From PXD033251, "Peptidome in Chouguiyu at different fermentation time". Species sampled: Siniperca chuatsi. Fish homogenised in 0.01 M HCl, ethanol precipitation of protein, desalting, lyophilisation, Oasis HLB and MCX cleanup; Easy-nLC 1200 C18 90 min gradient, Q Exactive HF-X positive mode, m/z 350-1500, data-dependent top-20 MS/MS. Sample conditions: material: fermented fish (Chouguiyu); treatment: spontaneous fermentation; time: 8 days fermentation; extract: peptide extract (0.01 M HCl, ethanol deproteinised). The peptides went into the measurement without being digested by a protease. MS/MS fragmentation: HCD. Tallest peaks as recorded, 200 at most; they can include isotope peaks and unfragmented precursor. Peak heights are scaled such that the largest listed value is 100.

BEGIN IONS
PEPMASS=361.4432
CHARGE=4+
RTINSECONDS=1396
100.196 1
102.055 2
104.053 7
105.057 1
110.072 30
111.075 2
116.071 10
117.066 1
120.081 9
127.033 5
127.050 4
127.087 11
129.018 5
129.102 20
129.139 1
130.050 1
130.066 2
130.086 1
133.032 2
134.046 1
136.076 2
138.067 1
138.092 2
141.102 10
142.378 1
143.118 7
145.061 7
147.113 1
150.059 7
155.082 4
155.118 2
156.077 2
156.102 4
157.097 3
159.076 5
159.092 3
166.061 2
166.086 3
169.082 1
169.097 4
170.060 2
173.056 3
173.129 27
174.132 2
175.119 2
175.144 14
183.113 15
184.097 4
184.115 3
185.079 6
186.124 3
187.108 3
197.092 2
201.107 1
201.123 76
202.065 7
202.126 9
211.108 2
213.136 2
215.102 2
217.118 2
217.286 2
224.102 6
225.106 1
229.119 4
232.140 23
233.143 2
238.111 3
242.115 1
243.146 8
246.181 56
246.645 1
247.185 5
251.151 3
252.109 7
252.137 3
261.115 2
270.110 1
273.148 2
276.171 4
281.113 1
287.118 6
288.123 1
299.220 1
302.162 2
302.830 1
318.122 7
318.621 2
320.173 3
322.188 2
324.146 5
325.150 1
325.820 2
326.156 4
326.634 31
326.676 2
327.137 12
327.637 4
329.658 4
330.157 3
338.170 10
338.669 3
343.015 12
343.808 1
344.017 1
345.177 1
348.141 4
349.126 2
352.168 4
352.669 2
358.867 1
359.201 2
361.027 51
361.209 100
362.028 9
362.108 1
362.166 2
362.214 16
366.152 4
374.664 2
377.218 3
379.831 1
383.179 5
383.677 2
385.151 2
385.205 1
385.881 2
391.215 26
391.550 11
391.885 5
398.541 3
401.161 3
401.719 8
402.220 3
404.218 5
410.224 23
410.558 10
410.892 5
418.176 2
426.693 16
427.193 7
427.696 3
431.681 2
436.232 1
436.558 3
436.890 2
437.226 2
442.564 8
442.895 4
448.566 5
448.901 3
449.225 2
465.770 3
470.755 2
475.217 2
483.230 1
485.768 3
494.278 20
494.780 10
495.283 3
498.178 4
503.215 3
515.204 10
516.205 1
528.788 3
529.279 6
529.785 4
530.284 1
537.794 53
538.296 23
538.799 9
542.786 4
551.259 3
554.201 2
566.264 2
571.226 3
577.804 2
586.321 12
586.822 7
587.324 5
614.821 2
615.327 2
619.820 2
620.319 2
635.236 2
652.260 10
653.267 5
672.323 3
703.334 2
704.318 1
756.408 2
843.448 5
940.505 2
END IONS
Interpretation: VDGPSGKLWRDGR (99%)
Modifications: none | Formula: C62H99N21O19 | Monoisotopic mass: 1441.7426 Da | Error: +0.7 ppm | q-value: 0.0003 | Residues the ladder does not order: R10-D11
Peaks accounted for:
ion	m/z
y9++	537.794
y10+++	391.215
y9++ M+1	538.296
y11+++	410.224
y2	232.140
y8++	494.278
y10++	586.321
y10+++ M+1	391.550
y8++ M+1	494.780
y11+++ M+1	410.558
y9++ M+2	538.799
y6++	401.719
y10++ M+1	586.822
internal GPS-H2O	224.102
y9-NH3++	529.279
y10+++ M+2	391.885
y12+++	448.566
y11+++ M+2	410.892
y10++ M+2	587.324
y9-NH3++ M+1	529.785
y8-NH3++	485.768
a2	187.108
y4++	252.137
y9-H2O++	528.788
y8++ M+2	495.283
imm W	159.092
y6++ M+1	402.220
y7++	465.770
y12+++ M+1	448.901
y5-NH3	672.323
y2 M+1	233.143
y1	175.119
y10-NH3++	577.804
b2	215.102
b2-H2O	197.092
y9-NH3++ M+2	530.284
y9+++	358.867
internal GPS-H2O M+1	225.106
internal GPS	242.115
y5++	345.177
internal DGP	270.110